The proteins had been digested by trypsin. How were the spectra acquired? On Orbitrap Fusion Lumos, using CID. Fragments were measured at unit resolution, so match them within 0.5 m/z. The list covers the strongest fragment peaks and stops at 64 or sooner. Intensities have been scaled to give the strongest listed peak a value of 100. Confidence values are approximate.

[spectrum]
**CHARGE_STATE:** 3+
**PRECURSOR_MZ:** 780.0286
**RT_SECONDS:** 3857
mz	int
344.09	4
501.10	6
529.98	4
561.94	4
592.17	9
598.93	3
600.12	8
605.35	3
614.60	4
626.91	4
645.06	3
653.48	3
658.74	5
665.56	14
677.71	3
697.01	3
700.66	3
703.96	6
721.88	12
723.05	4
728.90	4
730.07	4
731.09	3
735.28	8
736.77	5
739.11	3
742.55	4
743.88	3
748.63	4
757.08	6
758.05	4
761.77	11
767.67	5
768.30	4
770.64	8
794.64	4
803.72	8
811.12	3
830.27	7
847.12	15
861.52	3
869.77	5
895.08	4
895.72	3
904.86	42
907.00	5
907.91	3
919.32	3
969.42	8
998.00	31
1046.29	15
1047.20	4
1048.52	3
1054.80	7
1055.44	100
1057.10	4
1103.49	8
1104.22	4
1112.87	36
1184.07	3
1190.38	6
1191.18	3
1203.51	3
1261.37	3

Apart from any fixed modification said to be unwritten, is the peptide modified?
No modification to report.

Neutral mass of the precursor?
2337.064 Da, obtained as 3 × (m/z − 1.00728).

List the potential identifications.
IDDGEDSYIFHSETEVGPTVK (0.99)

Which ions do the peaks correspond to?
[(344.09, "b3"), (501.10, "y5"), (529.98, "b5"), (592.17, "y11 2+"), (600.12, "y6"), (645.06, "b6"), (665.56, "y12 2+ or y18 3+"), (721.88, "y13 2+"), (803.72, "y14 2+"), (830.27, "y8"), (847.12, "y15 2+"), (869.77, "b15 2+"), (895.08, "b8"), (904.86, "y16 2+"), (919.32, "b16 2+"), (969.42, "y17 2+"), (998.00, "y18 2+"), (1046.29, "y10"), (1047.20, "y10 M+1"), (1055.44, "y19 2+"), (1112.87, "y20 2+")]

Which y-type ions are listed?
y5, y6, y8, y10, y11, y13, y14, y15, y16, y17, y18, y19 and y20.

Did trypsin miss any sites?
None were missed.

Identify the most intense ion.
Identity of m/z 1055.44: y19 2+ - the last 19 residues (DGEDSYIFHSETEVGPTVK), charge 2+.

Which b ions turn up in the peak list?
b3, b5, b6, b8, b15 and b16.